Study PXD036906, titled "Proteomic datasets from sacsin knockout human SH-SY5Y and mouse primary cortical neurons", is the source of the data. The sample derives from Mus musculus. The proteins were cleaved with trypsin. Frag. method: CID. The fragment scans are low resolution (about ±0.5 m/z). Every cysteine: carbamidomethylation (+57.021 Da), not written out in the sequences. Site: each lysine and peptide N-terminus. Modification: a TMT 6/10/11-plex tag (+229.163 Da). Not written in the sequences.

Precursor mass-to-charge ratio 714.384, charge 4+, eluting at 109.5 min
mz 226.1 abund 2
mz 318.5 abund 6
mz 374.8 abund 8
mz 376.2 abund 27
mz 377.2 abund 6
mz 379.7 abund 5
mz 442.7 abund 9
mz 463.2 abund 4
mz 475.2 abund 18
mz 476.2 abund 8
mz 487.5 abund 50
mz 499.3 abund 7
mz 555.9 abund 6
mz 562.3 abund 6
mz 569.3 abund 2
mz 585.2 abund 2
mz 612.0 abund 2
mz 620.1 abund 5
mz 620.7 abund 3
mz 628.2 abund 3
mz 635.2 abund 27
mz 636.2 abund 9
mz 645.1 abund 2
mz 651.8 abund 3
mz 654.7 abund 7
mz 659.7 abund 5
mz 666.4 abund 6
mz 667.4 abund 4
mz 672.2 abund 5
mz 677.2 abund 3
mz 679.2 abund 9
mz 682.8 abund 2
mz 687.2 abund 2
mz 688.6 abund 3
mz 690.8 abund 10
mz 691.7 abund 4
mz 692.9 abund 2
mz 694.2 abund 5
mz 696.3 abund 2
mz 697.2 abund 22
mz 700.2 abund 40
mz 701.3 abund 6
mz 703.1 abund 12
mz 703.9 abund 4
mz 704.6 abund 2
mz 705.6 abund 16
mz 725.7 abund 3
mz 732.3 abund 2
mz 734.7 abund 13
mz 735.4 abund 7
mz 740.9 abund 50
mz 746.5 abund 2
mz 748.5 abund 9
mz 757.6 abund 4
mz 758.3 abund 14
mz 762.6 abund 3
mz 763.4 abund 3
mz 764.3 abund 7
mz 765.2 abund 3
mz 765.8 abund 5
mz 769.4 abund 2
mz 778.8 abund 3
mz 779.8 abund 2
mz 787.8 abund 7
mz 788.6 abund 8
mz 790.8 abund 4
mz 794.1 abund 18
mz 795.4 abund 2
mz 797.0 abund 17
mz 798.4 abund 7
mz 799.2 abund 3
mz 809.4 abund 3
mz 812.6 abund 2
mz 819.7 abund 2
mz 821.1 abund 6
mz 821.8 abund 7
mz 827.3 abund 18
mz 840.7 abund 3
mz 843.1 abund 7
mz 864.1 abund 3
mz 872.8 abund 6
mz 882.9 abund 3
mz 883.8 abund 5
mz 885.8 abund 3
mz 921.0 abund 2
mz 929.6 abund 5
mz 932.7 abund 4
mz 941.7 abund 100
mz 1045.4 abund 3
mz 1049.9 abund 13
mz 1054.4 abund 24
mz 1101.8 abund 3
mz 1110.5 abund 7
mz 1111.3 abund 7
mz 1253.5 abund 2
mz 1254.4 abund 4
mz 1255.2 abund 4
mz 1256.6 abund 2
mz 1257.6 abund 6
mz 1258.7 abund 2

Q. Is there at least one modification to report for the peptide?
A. Negative.

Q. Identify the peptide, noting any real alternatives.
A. CANPLVLLEFHCPTPQICVK (99%)

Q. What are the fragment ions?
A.
m/z 376.2: y1
m/z 475.2: y2
m/z 635.2: y3
m/z 748.5: y4
m/z 487.5: y6^2+
m/z 734.7: y10^2+
m/z 929.6: y13^2+
m/z 690.8: y15^3+
m/z 672.2: b4
m/z 442.7: b6^2+
m/z 941.7: b14^2+
m/z 1054.4: b16^2+
m/z 377.2: y1 13C
m/z 476.2: y2 13C
m/z 636.2: y3 13C

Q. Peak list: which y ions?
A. y1, y2, y3, y4, y6, y10, y13 and y15.

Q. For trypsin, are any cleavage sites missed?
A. None were missed.

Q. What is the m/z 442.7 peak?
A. m/z 442.7, ion b6^2+, the first 6 residues (CANPLV), charge 2+.

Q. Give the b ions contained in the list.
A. b4, b6, b14 and b16.